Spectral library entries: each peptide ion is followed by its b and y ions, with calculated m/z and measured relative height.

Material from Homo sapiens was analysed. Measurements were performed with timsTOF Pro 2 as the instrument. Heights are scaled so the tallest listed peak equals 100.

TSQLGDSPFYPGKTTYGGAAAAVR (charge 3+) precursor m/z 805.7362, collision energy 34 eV
189.087 (rel. 6) = b(2)
317.146 (rel. 42) = b(3)
345.224 (rel. 6) = y(3)
416.262 (rel. 14) = y(4)
430.230 (rel. 22) = b(4)
468.749 (rel. 5) = y(10)++
487.251 (rel. 15) = b(5)
487.299 (rel. 31) = y(5)
519.272 (rel. 6) = y(11)++
558.336 (rel. 19) = y(6)
583.320 (rel. 6) = y(12)++
602.278 (rel. 5) = b(6)
611.831 (rel. 6) = y(13)++
615.357 (rel. 21) = y(7)
660.357 (rel. 100) = y(14)++
672.379 (rel. 23) = y(8)
689.310 (rel. 12) = b(7)
740.359 (rel. 12) = b(14)++
741.889 (rel. 6) = y(15)++
815.423 (rel. 24) = y(16)++
835.442 (rel. 30) = y(9)
863.949 (rel. 32) = y(17)++
907.465 (rel. 37) = y(18)++
933.431 (rel. 15) = b(9)
936.490 (rel. 22) = y(10)
964.955 (rel. 22) = b(19)++
964.979 (rel. 6) = y(19)++
993.489 (rel. 31) = y(20)++
1037.537 (rel. 35) = y(11)
1050.031 (rel. 6) = y(21)++
1096.495 (rel. 41) = b(10)
1114.061 (rel. 13) = y(22)++
1157.577 (rel. 20) = y(23)++
1222.654 (rel. 20) = y(13)
1319.707 (rel. 5) = y(14)

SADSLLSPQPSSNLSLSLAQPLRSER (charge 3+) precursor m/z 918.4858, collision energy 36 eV
361.135 (rel. 16) = b(4)
474.219 (rel. 33) = b(5)
587.304 (rel. 53) = b(6)
674.336 (rel. 31) = b(7)
835.963 (rel. 14) = y(15)++
1040.561 (rel. 56) = y(19)++
1084.077 (rel. 100) = y(20)++
1140.619 (rel. 37) = y(21)++

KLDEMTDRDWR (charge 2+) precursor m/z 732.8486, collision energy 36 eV
361.198 (rel. 100) = y(2)
476.225 (rel. 47) = y(3)
486.256 (rel. 24) = b(4)
632.326 (rel. 42) = y(4)
718.344 (rel. 22) = b(6)
747.353 (rel. 19) = y(5)
833.371 (rel. 32) = b(7)
848.401 (rel. 9) = y(6)
989.472 (rel. 23) = b(8)
1104.499 (rel. 50) = b(9)
1108.484 (rel. 9) = y(8)

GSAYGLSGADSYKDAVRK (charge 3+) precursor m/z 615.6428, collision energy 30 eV
379.161 (rel. 51) = b(4)
473.319 (rel. 100) = y(4)
483.772 (rel. 15) = y(8)++
576.804 (rel. 82) = y(10)++
588.346 (rel. 36) = y(5)
605.315 (rel. 58) = y(11)++
648.831 (rel. 96) = y(12)++
705.373 (rel. 61) = y(13)++
716.441 (rel. 51) = y(6)
733.884 (rel. 70) = y(14)++
815.415 (rel. 87) = y(15)++
850.934 (rel. 21) = y(16)++
966.537 (rel. 36) = y(8)
1081.564 (rel. 16) = y(9)
1209.622 (rel. 63) = y(11)
1296.654 (rel. 85) = y(12)
1409.738 (rel. 15) = y(13)
1466.760 (rel. 58) = y(14)

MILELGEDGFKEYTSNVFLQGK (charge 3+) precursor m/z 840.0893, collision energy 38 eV
332.193 (rel. 43) = y(3)
358.216 (rel. 32) = b(3)
445.277 (rel. 53) = y(4)
487.258 (rel. 89) = b(4)
592.345 (rel. 39) = y(5)
600.343 (rel. 33) = b(5)
691.414 (rel. 65) = y(6)
786.407 (rel. 29) = b(7)
892.489 (rel. 100) = y(8)
959.963 (rel. 68) = y(17)++
993.536 (rel. 49) = y(9)
1016.505 (rel. 63) = y(18)++
1081.026 (rel. 55) = y(19)++
1137.568 (rel. 33) = y(20)++
1156.600 (rel. 16) = y(10)
1194.110 (rel. 52) = y(21)++
1285.642 (rel. 28) = y(11)
1413.737 (rel. 51) = y(12)
1617.827 (rel. 15) = y(14)

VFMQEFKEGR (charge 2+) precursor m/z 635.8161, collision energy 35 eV
247.144 (rel. 54) = b(2)
361.183 (rel. 34) = y(3)
378.185 (rel. 79) = b(3)
489.278 (rel. 24) = y(4)
506.243 (rel. 14) = b(4)
635.286 (rel. 58) = b(5)
636.346 (rel. 28) = y(5)
765.389 (rel. 70) = y(6)
893.448 (rel. 97) = y(7)
1024.488 (rel. 100) = y(8)
1171.556 (rel. 35) = y(9)

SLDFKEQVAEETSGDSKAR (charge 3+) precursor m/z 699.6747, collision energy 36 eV
316.150 (rel. 19) = b(3)
317.169 (rel. 24) = y(6)++
360.682 (rel. 42) = b(6)++
360.685 (rel. 24) = y(7)++
374.251 (rel. 33) = y(3)
411.209 (rel. 25) = y(8)++
461.283 (rel. 23) = y(4)
463.219 (rel. 47) = b(4)
475.731 (rel. 57) = y(9)++
509.764 (rel. 100) = b(9)++
540.252 (rel. 10) = y(10)++
574.285 (rel. 21) = b(10)++
576.310 (rel. 33) = y(5)
625.305 (rel. 36) = y(12)++
633.331 (rel. 35) = y(6)
720.356 (rel. 49) = b(6)
720.363 (rel. 72) = y(7)
753.855 (rel. 11) = y(14)++
817.903 (rel. 9) = y(15)++
821.411 (rel. 44) = y(8)
848.415 (rel. 10) = b(7)
891.437 (rel. 22) = y(16)++
947.483 (rel. 10) = b(8)
948.950 (rel. 32) = y(17)++
950.454 (rel. 28) = y(9)
1079.496 (rel. 9) = y(10)
1150.533 (rel. 22) = y(11)

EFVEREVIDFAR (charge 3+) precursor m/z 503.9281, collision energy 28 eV
393.224 (rel. 67) = y(3)
503.277 (rel. 47) = y(8)++
508.251 (rel. 100) = y(4)
567.799 (rel. 27) = y(9)++
617.333 (rel. 61) = y(10)++
621.336 (rel. 21) = y(5)
661.330 (rel. 49) = b(5)
720.404 (rel. 40) = y(6)
1005.548 (rel. 43) = y(8)

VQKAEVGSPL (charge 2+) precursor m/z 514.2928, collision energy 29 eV
229.155 (rel. 65) = y(2)
316.187 (rel. 57) = y(3)
356.229 (rel. 16) = b(3)
472.277 (rel. 15) = y(5)
556.309 (rel. 19) = b(5)
601.319 (rel. 82) = y(6)
655.377 (rel. 16) = b(6)
712.399 (rel. 53) = b(7)
799.431 (rel. 15) = b(8)
800.451 (rel. 100) = y(8)
928.510 (rel. 81) = y(9)